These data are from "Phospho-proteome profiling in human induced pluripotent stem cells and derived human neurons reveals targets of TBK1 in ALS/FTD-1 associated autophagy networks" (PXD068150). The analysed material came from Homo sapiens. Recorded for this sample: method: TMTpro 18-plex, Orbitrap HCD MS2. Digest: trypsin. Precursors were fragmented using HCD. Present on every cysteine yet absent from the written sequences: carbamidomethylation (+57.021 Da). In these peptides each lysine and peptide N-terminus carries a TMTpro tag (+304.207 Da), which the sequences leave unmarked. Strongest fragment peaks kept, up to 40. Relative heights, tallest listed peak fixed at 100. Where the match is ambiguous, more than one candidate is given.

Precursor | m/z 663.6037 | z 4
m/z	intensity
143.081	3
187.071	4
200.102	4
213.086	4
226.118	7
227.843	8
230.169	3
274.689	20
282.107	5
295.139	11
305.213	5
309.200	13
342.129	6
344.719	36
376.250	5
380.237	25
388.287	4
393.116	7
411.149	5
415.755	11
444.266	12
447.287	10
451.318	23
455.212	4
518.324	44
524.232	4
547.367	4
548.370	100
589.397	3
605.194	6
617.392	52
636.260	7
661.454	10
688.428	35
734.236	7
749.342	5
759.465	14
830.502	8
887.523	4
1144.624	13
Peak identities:
| m/z | ion |
|---|---|
| 451.318 | y1 |
| 548.370 | y2 |
| 274.689 | y2²⁺ |
| 661.454 | y3 |
| 376.250 | b1 |
| 447.287 | b2 |
| 518.324 | b3 |
| 617.392 | b4 |
| 688.428 | b5 |
| 759.465 | b6 |
| 830.502 | b7 |
| 887.523 | b8 |
| 1144.624 | b11 |
| 589.397 | a4 |
| 143.081 | int. AA |
| 187.071 | int. GE |
| 200.102 | int. AAG |
| 213.086 | int. PD |
| 226.118 | int. PQ |
| 342.129 | int. PDE |
| 393.116 | int. PQS[Phospho] |
| 455.212 | int. PDEL |
| 605.194 | int. PQS[Phospho]PD |
| 734.236 | int. PQS[Phospho]PDE |
| 305.213 | cleaved tag |
Suggested sequence: AAAVAAAGAGEPQS[Phospho]PDELLPK
P(correct): 99%
Modified residues: phosphorylation on S14
Error: -0.3 ppm
Explained intensity: 72%
Bond coverage: 12 of 20
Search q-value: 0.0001
Source protein: Mitochondrial import receptor subunit TOM22 homolog (TOMM22, Q9NS69)
Location: 2-22